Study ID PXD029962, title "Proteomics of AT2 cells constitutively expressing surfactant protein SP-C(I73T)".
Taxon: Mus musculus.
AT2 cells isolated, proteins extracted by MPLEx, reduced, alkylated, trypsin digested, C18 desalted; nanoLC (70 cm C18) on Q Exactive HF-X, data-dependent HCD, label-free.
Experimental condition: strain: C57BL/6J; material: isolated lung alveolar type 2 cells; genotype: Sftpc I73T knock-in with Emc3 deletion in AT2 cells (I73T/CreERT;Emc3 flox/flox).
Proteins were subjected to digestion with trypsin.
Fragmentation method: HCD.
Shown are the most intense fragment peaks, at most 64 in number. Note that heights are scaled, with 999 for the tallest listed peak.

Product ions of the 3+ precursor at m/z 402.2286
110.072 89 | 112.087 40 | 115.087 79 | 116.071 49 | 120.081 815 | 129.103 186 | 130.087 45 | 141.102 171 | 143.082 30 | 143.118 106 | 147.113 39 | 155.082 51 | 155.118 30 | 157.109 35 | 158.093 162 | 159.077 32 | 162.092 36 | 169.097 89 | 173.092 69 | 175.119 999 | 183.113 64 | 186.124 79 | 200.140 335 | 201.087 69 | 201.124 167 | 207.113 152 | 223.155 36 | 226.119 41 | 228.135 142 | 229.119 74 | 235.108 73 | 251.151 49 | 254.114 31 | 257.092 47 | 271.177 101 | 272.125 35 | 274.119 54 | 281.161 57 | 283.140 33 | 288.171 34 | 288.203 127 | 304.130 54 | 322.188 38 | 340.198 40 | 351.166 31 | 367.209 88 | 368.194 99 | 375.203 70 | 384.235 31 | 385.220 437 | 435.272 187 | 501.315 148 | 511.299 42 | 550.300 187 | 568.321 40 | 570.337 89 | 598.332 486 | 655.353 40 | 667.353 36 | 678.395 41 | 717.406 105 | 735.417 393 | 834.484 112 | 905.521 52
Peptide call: VEAAVGKDLFR
Probability correct: 0.99
Modifications: none
Elemental formula: C54H89N15O16
Calculated mass: 1203.6612 Da
Explained intensity: 51%
Bond coverage: 9 of 10
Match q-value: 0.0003
Protein's organism: Mus musculus
Observed mass: 1203.664 Da
Fragment annotation: y1 175.119, immonium F 120.081, y6 735.417, y3 435.272, y4 550.300, a2 201.124, y1-NH3 158.093, internal AVG 228.135, y7 834.484, y6-H2O 717.406, internal GK 186.124, internal AA-CO 115.087, b2 229.119, internal EA-CO 173.092, internal EA 201.087, y8 905.521, y5 678.395, immonium R-NH3 112.087, y2 322.188, y1-H2O 157.109, internal EAA 272.125, internal EAA-H2O 254.114, internal AA 143.082